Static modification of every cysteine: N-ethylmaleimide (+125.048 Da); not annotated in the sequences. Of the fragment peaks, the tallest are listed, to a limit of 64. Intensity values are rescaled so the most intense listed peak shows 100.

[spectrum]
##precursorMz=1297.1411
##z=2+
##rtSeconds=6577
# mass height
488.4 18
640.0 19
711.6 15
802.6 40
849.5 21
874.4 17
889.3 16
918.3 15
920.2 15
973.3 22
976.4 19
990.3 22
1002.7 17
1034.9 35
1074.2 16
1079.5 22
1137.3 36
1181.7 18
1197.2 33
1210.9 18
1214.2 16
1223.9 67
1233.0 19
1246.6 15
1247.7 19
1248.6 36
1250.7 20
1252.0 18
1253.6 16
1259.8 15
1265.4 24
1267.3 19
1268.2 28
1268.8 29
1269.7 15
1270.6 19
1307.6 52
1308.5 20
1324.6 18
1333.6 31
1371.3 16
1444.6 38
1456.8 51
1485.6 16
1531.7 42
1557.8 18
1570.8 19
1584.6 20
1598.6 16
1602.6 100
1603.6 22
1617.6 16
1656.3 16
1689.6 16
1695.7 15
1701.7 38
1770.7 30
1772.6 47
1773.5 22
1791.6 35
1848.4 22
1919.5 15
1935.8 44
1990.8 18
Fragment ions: 488.4 = y4, 889.3 = y9, 990.3 = y10 +T, 1137.3 = y11 +F, 1250.7 = y12 +L, 1307.6 = y13 +G, 1444.6 = y14 +H, 1531.7 = y15 +S, 1602.6 = y16 +A, 1701.7 = y17 +V, 1772.6 = y18 +A, 1935.8 = y19 +Y, 1197.2 = y24²⁺, 1456.8 = b15, 1791.6 = b18 +FTS, 1919.5 = b20 +GA, 1990.8 = b21 +A, 1223.9 = b25²⁺, 1584.6 = y16-H2O, 640.0 = b7-H2O, 874.4 = b9-H2O, 973.3 = b10-H2O or y10-NH3, 1308.5 = y13 M+1, 1773.5 = y18 M+1
Peptide candidates: {"EAGASEIYAVASHGLFTSGAADVLEK": "99%"}
Molecular formula: C114H177N29O40; Mass error: -1.2 ppm; Intensity explained: 50%; Cleavages seen: 17 of 25; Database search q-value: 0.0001; Order not fixed by the main ion series: E1-A2, G3-I7, G19-A20, V23-E25

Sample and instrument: The digestion used trypsin. Which instrument and fragmentation? Orbitrap Fusion Lumos and CID. Fragment masses are of low resolution, good to about 0.5 m/z.